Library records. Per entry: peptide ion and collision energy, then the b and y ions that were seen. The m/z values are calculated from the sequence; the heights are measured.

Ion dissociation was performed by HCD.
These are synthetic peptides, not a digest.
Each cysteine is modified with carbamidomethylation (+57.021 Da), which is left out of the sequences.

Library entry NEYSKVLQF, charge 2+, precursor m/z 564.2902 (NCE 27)
166.086, 400 "y1+"; 244.093, 759 "b2+"; 294.145, 180 "y2+"; 407.156, 230 "b3+"; 407.229, 50 "y3+"; 417.721, 20 "b7++"
442.747, 20 "y7++"; 481.751, 60 "b8++"; 494.188, 50 "b4+"; 506.297, 30 "y4+"; 622.283, 30 "b5+"; 634.392, 100 "y5+"
721.424, 450 "y6+"; 834.436, 230 "b7+"; 884.488, 999 "y7+"; 962.494, 140 "b8+"; 1013.530, 30 "y8+"

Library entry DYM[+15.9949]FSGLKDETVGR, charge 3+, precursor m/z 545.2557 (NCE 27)
232.140, 30 "y2+"; 279.098, 120 "b2+"; 331.209, 30 "y3+"; 402.714, 60 "y7++"; 426.133, 150 "b3+"; 432.257, 70 "y4+"
459.256, 20 "y8++"; 487.767, 140 "y9++"; 531.283, 360 "y10++"; 561.299, 50 "y5+"; 604.817, 889 "y11++"; 676.326, 100 "y6+"
678.335, 999 "y12++"; 759.867, 10 "y13++"; 804.421, 30 "y7+"; 974.527, 10 "y9+"; 1061.559, 10 "y10+"

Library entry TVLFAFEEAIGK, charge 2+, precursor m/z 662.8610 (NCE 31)
147.113, 20 "y1+"; 201.123, 999 "b2+"; 204.134, 170 "y2+"; 314.207, 330 "b3+"; 317.218, 120 "y3+"; 388.255, 130 "y4+"
397.208, 10 "y7++"; 461.276, 30 "b4+"; 506.261, 10 "y9++"; 517.298, 130 "y5+"; 532.313, 20 "b5+"; 562.803, 20 "y10++"
646.341, 170 "y6+"; 793.409, 420 "y7+"; 864.446, 799 "y8+"; 1011.515, 679 "y9+"; 1124.599, 569 "y10+"